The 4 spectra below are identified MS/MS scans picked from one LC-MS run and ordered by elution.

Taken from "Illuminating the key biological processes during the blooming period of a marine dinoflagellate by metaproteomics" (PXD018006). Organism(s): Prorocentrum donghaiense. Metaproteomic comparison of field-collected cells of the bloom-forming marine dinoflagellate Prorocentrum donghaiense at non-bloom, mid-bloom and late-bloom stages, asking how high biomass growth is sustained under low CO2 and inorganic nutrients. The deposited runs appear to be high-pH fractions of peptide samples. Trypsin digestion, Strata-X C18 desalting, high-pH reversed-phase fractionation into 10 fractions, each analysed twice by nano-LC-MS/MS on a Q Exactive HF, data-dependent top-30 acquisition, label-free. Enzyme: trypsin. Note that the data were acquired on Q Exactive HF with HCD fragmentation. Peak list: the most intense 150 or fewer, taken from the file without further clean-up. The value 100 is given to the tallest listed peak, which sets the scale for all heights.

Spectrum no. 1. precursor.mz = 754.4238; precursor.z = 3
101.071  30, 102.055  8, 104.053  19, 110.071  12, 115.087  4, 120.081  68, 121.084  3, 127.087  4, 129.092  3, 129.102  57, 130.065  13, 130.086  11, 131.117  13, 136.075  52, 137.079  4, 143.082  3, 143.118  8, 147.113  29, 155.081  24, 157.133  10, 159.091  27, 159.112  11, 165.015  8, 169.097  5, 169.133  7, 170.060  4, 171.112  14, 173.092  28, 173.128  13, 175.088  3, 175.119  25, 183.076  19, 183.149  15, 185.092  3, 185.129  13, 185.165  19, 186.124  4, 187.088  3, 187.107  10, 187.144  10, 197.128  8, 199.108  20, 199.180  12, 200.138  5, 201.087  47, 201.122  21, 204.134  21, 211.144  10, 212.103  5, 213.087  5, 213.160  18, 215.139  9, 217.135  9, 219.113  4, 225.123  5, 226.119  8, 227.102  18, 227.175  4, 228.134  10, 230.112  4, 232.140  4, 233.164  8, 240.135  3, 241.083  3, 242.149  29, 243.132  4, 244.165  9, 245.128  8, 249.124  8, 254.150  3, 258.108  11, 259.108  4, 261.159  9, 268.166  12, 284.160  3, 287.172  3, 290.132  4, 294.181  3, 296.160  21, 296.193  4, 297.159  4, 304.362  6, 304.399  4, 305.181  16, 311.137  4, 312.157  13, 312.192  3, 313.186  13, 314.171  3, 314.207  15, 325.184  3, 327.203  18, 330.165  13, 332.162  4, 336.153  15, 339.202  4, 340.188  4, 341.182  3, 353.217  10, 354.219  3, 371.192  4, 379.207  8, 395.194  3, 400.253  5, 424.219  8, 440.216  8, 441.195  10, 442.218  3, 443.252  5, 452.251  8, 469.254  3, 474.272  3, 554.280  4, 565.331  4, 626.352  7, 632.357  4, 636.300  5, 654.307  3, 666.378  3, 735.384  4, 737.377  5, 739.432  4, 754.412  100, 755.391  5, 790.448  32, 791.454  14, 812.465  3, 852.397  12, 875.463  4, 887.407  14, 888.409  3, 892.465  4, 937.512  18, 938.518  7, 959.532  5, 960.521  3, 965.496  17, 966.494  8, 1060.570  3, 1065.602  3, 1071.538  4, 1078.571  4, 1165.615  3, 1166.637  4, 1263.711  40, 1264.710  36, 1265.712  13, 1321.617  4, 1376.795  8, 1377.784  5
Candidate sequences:
* EALQETVILPTKFPQLFTGK with an M+1 precursor, 0.99
Matched intensity: 40%; Backbone bonds with an ion: 12 of 19; Source protein: Vesicle-fusing ATPase (PCOR1329_LOCUS28784, A0ABN9SFM1); Protein positions: 23-42
Fragment assignments: Q immonium (101.071), a_1 (102.055), F immonium (120.081), F immonium 13C (121.084), y_1-H2O (129.102), y_1-NH3 (130.086), y_1 (147.113), a_2 (173.092), b_2-H2O (183.076), y_2-H2O (186.124), y_2-NH3 (187.107), b_2 (201.087), y_2 (204.134), y_3-H2O (287.172), int(LPT-H2O) (294.181), b_3-H2O (296.160), y_3 (305.181), int(ETV-H2O) (312.157), int(LPT) (312.192), int(ALQ) (313.186), b_3 (314.171), int(TVI) (314.207), int(PTK) (327.203), int(ETV) (330.165), int(PQL) (339.202), int(LQE) (371.192), b_4-H2O (424.219), int(ETVI) (443.252), y_4 (452.251), int(PTKF) (474.272), y_5 (565.331), y_11(2+) (632.357), b_6-H2O (654.307), y_7 (790.448), y_7 13C (791.454), y_8 (937.512), y_8 13C (938.518), y_9 (1065.602), y_11 (1263.711), y_11 13C (1264.710), y_11 13C2 (1265.712), y_12 (1376.795)

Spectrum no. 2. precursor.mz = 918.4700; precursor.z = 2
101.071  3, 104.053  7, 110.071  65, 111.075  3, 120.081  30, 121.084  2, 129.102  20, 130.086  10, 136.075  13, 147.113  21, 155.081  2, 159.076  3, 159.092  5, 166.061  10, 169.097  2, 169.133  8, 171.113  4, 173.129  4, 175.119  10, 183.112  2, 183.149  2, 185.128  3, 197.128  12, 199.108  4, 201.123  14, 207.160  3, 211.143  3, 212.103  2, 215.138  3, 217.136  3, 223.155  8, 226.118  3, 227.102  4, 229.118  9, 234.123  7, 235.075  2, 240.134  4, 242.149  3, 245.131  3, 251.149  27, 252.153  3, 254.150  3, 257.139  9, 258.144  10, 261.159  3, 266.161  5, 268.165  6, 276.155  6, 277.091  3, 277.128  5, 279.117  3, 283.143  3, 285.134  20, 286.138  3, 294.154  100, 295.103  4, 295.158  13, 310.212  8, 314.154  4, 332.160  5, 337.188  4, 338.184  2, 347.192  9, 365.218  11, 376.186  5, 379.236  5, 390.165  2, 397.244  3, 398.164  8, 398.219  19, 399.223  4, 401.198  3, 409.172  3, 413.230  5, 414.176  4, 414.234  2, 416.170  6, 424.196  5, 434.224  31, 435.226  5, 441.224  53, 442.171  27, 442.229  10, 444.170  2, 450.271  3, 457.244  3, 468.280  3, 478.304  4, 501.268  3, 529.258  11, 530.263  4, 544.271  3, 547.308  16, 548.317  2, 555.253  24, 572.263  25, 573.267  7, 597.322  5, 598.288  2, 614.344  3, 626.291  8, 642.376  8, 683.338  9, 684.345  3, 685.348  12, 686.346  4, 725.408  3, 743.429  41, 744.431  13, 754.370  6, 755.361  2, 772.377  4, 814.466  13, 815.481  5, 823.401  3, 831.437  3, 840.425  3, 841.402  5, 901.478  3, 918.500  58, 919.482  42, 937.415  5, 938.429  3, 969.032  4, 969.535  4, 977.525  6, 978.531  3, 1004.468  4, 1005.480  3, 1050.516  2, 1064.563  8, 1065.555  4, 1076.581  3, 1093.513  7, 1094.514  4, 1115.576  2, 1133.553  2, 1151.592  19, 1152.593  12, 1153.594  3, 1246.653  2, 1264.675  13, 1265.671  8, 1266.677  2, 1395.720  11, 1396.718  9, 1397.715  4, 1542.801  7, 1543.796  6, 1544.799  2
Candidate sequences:
* [Carbamyl]-IHFMLSSYAPVISAEK, 0.90
Matched intensity: 63%; Backbone bonds with an ion: 14 of 15
Fragment assignments: M immonium (104.053), H immonium (110.071), H immonium 13C (111.075), F immonium (120.081), F immonium 13C (121.084), a_1 (129.102), y_1-NH3 (130.086), Y immonium (136.075), y_1 (147.113), int(SA) (159.076), int(AP) (169.097), int(PV-CO) (169.133), int(LS-CO) (173.129), int(LS-H2O) (183.112), int(PV) (197.128), int(LS) (201.123), int(ML-CO) (217.136), int(ML) (245.131), int(HF-CO) (257.139), y_2-H2O (258.144), a_2 (266.161), int(APV) (268.165), y_2 (276.155), int(FM) (279.117), int(HF) (285.134), int(HF) 13C (286.138), b_2 (294.154), b_2 13C (295.158), int(PVI) (310.212), int(MLS-H2O) (314.154), int(MLS) (332.160), y_3 (347.192), int(PVIS) (397.244), int(SSYA) (409.172), a_3 (413.230), a_3 13C (414.234), y_4 (434.224), y_4 13C (435.226), b_3 (441.224), b_3 13C (442.229), int(PVISA) (468.280), int(HFML) (529.258), int(HFML) 13C (530.263), a_4 (544.271), y_5 (547.308), y_5 13C (548.317), b_4 (572.263), b_4 13C (573.267), int(PVISAE) (597.322), b_5 (685.348), b_5 13C (686.346), y_7 (743.429), y_7 13C (744.431), b_6-H2O (754.370), b_6 (772.377), y_8 (814.466), y_15(2+) (840.425), b_7-H2O (841.402), y_9 (977.525), y_9 13C (978.531), b_8-H2O (1004.468), b_8-H2O 13C (1005.480), y_10 (1064.563), b_9 (1093.513), b_9 13C (1094.514), y_11 (1151.592), y_11 13C (1152.593), y_11 13C2 (1153.594), y_12 (1264.675), y_12 13C (1265.671), y_12 13C2 (1266.677), y_13 (1395.720), y_13 13C (1396.718), y_13 13C2 (1397.715)

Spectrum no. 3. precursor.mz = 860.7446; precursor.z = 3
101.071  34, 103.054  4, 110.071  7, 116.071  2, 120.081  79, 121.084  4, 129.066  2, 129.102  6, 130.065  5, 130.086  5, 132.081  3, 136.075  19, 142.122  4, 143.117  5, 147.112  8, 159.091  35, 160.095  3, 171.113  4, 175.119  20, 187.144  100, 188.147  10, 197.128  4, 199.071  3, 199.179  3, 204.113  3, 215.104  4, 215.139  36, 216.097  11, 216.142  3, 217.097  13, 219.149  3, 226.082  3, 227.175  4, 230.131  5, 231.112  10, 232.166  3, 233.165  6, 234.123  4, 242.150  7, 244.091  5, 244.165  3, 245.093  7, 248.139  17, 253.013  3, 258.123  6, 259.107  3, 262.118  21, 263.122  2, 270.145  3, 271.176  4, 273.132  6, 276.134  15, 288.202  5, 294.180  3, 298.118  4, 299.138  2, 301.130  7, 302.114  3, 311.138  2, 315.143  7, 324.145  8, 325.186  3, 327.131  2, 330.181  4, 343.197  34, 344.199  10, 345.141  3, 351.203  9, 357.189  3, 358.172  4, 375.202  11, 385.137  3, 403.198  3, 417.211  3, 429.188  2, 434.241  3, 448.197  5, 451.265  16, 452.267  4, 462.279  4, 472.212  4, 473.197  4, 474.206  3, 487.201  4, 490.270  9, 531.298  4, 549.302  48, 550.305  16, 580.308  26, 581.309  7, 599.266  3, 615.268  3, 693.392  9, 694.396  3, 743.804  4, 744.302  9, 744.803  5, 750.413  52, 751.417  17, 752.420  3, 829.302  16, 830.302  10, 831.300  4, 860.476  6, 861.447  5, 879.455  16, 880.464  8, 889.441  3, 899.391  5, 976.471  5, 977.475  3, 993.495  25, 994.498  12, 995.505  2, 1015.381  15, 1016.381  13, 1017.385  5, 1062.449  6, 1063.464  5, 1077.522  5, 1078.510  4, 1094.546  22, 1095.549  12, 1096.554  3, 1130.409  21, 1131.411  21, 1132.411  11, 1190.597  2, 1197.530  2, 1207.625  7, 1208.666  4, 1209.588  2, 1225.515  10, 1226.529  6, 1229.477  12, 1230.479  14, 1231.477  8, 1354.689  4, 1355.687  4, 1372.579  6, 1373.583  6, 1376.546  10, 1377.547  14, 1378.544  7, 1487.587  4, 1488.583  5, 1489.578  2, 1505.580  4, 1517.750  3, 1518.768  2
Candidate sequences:
* FNWQWHYYFLTNEGIEYLR with an M+1 precursor, 0.99
Matched intensity: 42%; Backbone bonds with an ion: 15 of 18
Fragment assignments: Q immonium (101.071), H immonium (110.071), F immonium (120.081), F immonium 13C (121.084), Y immonium (136.075), W immonium (159.091), W immonium 13C (160.095), y_1 (175.119), a_2 (234.123), b_2-NH3 (245.093), b_2 (262.118), b_2 13C (263.122), y_2-NH3 (271.176), y_2 (288.202), int(TNE-H2O) (327.131), int(TNE) (345.141), int(NWQ) (429.188), y_3-NH3 (434.241), b_3 (448.197), y_3 (451.265), y_3 13C (452.267), y_4 (580.308), y_4 13C (581.309), int(NWQW) (615.268), y_5 (693.392), y_5 13C (694.396), y_6 (750.413), y_6 13C (751.417), y_6 13C2 (752.420), y_7 (879.455), y_7 13C (880.464), b_6 (899.391), y_8-NH3 (976.471), y_8-NH3 13C (977.475), y_8 (993.495), y_8 13C (994.498), y_8 13C2 (995.505), b_7 (1062.449), y_9-NH3 (1077.522), y_9 (1094.546), y_9 13C (1095.549), y_9 13C2 (1096.554), y_10-NH3 (1190.597), a_8 (1197.530), y_10 (1207.625), b_8 (1225.515), b_8 13C (1226.529), y_11 (1354.689), y_11 13C (1355.687), b_9 (1372.579), b_9 13C (1373.583), y_12 (1517.750)

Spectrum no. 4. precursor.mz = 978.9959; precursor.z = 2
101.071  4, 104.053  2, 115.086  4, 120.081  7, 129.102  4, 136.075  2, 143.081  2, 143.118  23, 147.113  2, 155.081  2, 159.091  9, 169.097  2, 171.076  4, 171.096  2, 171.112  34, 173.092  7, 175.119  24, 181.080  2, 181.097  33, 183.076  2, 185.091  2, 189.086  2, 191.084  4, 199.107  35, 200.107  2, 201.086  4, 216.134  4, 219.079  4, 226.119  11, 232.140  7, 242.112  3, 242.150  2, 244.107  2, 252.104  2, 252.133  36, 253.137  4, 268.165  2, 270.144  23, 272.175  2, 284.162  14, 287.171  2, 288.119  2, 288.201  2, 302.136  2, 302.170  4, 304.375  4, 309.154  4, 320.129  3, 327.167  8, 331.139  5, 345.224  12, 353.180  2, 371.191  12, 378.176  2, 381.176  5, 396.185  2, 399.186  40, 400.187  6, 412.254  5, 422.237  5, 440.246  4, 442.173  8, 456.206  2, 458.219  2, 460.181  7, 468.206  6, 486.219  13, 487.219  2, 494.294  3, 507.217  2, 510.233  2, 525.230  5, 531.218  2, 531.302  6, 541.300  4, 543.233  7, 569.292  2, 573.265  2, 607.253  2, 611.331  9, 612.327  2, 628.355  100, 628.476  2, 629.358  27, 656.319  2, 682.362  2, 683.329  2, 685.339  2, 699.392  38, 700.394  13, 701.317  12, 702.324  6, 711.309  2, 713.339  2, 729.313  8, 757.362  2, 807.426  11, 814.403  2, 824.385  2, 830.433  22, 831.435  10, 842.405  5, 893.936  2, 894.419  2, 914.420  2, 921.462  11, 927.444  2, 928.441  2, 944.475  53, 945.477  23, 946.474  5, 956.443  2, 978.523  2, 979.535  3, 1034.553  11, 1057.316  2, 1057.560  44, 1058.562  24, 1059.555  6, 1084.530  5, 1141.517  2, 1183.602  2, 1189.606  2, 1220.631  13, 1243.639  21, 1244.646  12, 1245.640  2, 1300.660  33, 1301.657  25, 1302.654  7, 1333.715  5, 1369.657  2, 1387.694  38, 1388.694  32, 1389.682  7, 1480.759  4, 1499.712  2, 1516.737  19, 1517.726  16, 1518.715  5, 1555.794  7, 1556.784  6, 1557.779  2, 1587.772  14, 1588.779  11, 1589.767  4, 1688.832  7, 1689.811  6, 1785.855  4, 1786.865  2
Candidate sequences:
* GIPTAESGWLNMAPWGLR with an M+1 precursor, 0.99
Matched intensity: 72%; Backbone bonds with an ion: 16 of 17
Fragment assignments: M immonium (104.053), a_2 (143.118), int(TA-H2O) (155.081), W immonium (159.091), int(AP) (169.097), b_2 (171.112), int(TA) (173.092), y_1 (175.119), int(PT-H2O) (181.097), int(AE-H2O) (183.076), int(PT) (199.107), int(AE) (201.086), int(GW) (244.107), int(PTA-H2O) (252.133), int(PTA-H2O) 13C (253.137), b_3 (268.165), int(PTA) (270.144), int(AES) (288.119), y_2 (288.201), int(TAE) (302.136), int(SGW) (331.139), y_3 (345.224), int(PTAE) (399.186), int(PTAE) 13C (400.187), a_5 (412.254), b_5-H2O (422.237), b_5 (440.246), int(ESGW) (460.181), int(MAPW) (486.219), int(MAPW) 13C (487.219), y_4 (531.302), a_6 (541.300), b_6 (569.292), y_5-NH3 (611.331), y_5 (628.355), y_5 13C (629.358), b_7 (656.319), y_6-NH3 (682.362), y_12-H2O(2+) (685.339), y_6 (699.392), y_6 13C (700.394), b_8 (713.339), y_7 (830.433), y_7 13C (831.435), y_8-NH3 (927.444), y_8-NH3 13C (928.441), y_8 (944.475), y_8 13C (945.477), y_8 13C2 (946.474), y_9 (1057.560), y_9 13C (1058.562), y_10 (1243.639), y_10 13C (1244.646), y_10 13C2 (1245.640), y_11 (1300.660), y_11 13C (1301.657), y_11 13C2 (1302.654), y_12 (1387.694), y_12 13C (1388.694), y_13-NH3 (1499.712), y_13 (1516.737), y_14 (1587.772), y_14 13C (1588.779), y_15 (1688.832)